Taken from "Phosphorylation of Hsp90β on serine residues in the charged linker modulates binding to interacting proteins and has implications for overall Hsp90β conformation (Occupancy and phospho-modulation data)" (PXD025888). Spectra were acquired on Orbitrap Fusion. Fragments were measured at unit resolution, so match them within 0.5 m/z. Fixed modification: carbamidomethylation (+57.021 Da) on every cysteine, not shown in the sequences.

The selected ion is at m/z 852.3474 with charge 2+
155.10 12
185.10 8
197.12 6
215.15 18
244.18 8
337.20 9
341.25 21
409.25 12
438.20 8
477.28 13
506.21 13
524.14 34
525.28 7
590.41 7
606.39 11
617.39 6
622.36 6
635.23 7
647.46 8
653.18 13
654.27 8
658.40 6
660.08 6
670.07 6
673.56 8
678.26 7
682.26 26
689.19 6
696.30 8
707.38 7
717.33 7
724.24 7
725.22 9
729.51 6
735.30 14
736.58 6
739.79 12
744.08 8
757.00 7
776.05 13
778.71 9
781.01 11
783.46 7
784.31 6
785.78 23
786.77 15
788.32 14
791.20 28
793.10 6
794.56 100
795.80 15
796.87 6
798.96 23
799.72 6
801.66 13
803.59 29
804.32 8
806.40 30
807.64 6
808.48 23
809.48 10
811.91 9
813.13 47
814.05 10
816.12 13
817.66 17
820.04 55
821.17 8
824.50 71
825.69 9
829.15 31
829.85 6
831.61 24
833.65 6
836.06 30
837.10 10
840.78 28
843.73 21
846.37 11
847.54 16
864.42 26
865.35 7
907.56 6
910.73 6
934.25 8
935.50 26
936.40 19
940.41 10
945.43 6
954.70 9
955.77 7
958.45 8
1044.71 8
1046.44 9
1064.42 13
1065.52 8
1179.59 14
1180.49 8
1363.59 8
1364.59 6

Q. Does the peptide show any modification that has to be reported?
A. Yes, it has phosphorylation on S3, a heavy SILAC label on K11 and a heavy SILAC label on K14.

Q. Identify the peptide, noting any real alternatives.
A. EIS[Phospho]DDEAEEEK[Label:13C(6)15N(2)]GEK[Label:13C(6)15N(2)]
Match confidence: 0.99
Alternatives: none found

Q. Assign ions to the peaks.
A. {"precursor-98^2+": 803.59, "y8": 935.50, "y7": 864.42, "y3": 341.25, "y8 13C": 936.40, "a2": 215.15, "y10": 1179.59, "y6": 735.30, "y4": 477.28, "y9": 1064.42, "y1": 155.10, "y5": 606.39, "y7-18": 846.37, "y9-18": 1046.44, "y9 13C": 1065.52, "b11 or y12-98": 1363.59, "y10 13C": 1180.49, "y10^2+": 590.41, "y6-18": 717.33, "y7 13C": 865.35, "b5-18": 622.36}

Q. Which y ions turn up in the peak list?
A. y1, y3, y4, y5, y6, y7, y8, y9 and y10.

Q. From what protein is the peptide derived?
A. Heat shock protein HSP 90-beta (HSP90AB1, P08238), residues 224 to 237 (not unique: other genes encoding it, 1).